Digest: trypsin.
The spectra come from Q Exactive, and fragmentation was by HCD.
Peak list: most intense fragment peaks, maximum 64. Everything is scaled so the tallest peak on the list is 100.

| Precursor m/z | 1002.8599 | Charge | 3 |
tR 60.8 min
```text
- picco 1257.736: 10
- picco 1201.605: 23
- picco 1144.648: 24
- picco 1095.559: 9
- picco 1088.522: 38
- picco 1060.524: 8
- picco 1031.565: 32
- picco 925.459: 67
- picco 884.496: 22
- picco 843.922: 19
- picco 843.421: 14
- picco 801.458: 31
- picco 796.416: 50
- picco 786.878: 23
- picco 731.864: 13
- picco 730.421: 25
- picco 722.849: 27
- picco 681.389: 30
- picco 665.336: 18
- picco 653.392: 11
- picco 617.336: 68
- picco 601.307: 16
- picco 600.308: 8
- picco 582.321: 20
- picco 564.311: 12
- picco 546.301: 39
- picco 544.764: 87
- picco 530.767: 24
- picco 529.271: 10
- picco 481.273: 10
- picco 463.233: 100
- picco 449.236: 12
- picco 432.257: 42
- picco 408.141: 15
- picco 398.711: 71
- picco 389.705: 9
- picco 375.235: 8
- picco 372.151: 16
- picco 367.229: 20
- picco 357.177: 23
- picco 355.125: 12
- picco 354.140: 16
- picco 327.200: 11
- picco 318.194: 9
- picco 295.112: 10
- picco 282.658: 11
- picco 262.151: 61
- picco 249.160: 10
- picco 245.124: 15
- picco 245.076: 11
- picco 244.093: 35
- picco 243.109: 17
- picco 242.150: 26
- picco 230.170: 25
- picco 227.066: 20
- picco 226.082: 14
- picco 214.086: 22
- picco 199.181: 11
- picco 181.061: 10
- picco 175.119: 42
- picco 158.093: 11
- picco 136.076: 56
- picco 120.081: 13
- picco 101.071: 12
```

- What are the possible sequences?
  1) [+229.1629]-HGGTVDEYLQDQLIIFM[+15.9949]ALANGISR: 99%

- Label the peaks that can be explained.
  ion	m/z
y1	175.119
y2	262.151
y3	375.235
y4	432.257
y5	546.301
y6	617.336
y7	730.421
y8	801.458
y10	1095.559
b1	367.229
b3	481.273
b4	582.321
b5	681.389
b6	796.416
b6^2+	398.711
b7	925.459
b7^2+	463.233
b8	1088.522
b8^2+	544.764
b9	1201.605
b9^2+	601.307
b10^2+	665.336
b11^2+	722.849
b12^2+	786.878
b13^2+	843.421
y1-17	158.093
y2-17	245.124
y5-17	529.271
y6-17	600.308
y9-64	884.496
y10-64	1031.565
y11-64	1144.648
y12-64	1257.736
b4-18	564.311
b4-18^2+	282.658
b6-18^2+	389.705
a5	653.392
a8	1060.524
int. DE-18	227.066
int. LQ	242.150
int. ANG	243.109
int. QD	244.093
int. DE	245.076
int. FM[+15.9949]	295.112
int. LQD	357.177
int. QDQ	372.151
int. DEY	408.141
imm(Q)	101.071
imm(F)	120.081
imm(Y)	136.076
whole tag	230.170
b13^2+ isotope	843.922